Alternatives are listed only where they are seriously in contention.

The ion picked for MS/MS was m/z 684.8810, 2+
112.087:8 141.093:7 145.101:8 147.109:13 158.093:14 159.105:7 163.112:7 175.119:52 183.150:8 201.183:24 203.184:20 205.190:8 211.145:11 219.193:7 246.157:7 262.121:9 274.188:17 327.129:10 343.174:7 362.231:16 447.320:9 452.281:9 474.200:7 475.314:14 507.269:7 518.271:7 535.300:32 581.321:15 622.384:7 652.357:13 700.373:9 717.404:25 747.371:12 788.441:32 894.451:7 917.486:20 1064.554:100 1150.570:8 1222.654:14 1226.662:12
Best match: (+304.21)-FEAPLFNAR, firm
Molecular formula: C57[13C]7H97N16[15N]O16; Calculated mass: 1367.7504 Da; Share of listed intensity explained: 35%; Cleavages seen: 6 of 8; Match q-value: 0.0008; Neutral mass: 1367.747 Da
Peak identities: 175.119 y1, 788.441 y7, 717.404 y6, 917.486 y8, 581.321 b2, 158.093 y1-NH3, 652.357 b3, 700.373 y6-NH3, 452.281 b1, 112.087 imm(R-NH3), 246.157 y2, 507.269 y4, 343.174 y3-NH3

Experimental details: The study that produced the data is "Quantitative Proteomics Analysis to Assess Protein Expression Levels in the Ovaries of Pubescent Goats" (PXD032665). Origin (species): Capra hircus. Experimental condition: strain: Anhui white goat; material: ovary; itraq mix: prepubertal and pubertal ovaries. Digestion: trypsin. MS used: Q Exactive HF.